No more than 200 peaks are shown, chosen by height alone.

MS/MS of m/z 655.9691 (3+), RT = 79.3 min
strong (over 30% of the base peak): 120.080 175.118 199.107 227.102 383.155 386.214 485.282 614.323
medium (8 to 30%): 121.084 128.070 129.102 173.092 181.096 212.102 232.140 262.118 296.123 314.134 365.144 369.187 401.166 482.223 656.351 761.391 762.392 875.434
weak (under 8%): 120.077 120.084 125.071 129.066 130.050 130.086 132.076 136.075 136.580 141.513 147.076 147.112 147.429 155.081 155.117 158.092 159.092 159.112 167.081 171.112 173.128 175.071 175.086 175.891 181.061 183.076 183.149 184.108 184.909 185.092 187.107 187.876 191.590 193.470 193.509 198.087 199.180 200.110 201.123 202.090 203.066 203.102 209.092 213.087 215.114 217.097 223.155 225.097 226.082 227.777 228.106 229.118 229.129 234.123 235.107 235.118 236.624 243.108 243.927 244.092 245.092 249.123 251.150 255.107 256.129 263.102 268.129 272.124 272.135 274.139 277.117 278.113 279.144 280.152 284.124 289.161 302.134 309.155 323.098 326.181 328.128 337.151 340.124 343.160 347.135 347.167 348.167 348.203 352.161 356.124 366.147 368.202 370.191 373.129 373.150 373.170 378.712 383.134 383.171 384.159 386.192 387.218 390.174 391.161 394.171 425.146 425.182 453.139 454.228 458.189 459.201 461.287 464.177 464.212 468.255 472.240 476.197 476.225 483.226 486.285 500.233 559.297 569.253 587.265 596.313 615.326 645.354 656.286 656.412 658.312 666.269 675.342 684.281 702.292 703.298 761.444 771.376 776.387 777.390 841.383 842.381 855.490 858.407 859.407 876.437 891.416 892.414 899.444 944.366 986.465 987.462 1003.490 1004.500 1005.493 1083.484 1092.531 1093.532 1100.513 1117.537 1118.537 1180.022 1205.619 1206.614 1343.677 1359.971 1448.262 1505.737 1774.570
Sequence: [+26.0157]-EASSVSDFNQNFEVPNR
Confidence in the match: good, 90%
Calculated mass: 1964.8864 Da
Precursor mass error: -0.5 ppm
Explained intensity: 68%
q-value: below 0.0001
Source protein: Myeloid cell nuclear differentiation antigen (MNDA, P41218)
Location: 282-298
Organism: Homo sapiens
Neutral mass: 1964.885 Da
Residues the ladder does not order: E1-A2
Assignments:
mz,ion
120.080,imm. F
121.084,imm. F isotope
128.070,a1
147.076,int SS-CO
158.092,y1-NH3
159.112,int SV-CO
175.071,int SS
175.118,y1
184.108,int PN-CO
187.107,int SV
199.107,a2
200.110,a2 isotope
201.123,int EV-CO
203.066,int SD
209.092,b2-H2O
212.102,int PN
215.114,int NQ-CO
227.102,b2
228.106,b2 isotope
229.118,int EV
234.123,int FN-CO
235.107,int DF-CO
243.108,int NQ
249.123,int FE-CO
256.129,int SSV-H2O
262.118,int FN
263.102,int DF
272.135,y2-NH3
274.139,int SSV
277.117,int FE
284.124,int VSD-H2O
289.161,y2
296.123,b3-H2O
302.134,int VSD
314.134,b3
368.202,y3-H2O
369.187,y3-NH3
370.191,y3-NH3 isotope
373.150,int NFE-H2O
373.170,a4
383.155,b4-H2O
384.159,b4-H2O isotope
386.214,y3
387.218,y3 isotope
390.174,int FNQ
391.161,int NFE
401.166,b4
464.177,int SDFN
468.255,y4-NH3
472.240,a5
482.223,b5-H2O
483.226,b5-H2O isotope
485.282,y4
486.285,y4 isotope
500.233,b5
569.253,b6-H2O
587.265,b6
596.313,y5-H2O
614.323,y5
615.326,y5 isotope
684.281,b7-H2O
702.292,b7
703.298,b7 isotope
761.391,y6
762.392,y6 isotope
858.407,y7-NH3
859.407,y7-NH3 isotope
875.434,y7
876.437,y7 isotope
986.465,y8-NH3
987.462,y8-NH3 isotope
1003.490,y8
1004.500,y8 isotope
1100.513,y9-NH3
1117.537,y9
1118.537,y9 isotope

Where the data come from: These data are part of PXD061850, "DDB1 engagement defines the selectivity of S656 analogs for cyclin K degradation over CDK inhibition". The sample was prepared from Homo sapiens. Proteins were cut into peptides with trypsin. The measurements used Q Exactive HF as the mass spectrometer and HCD for fragmentation.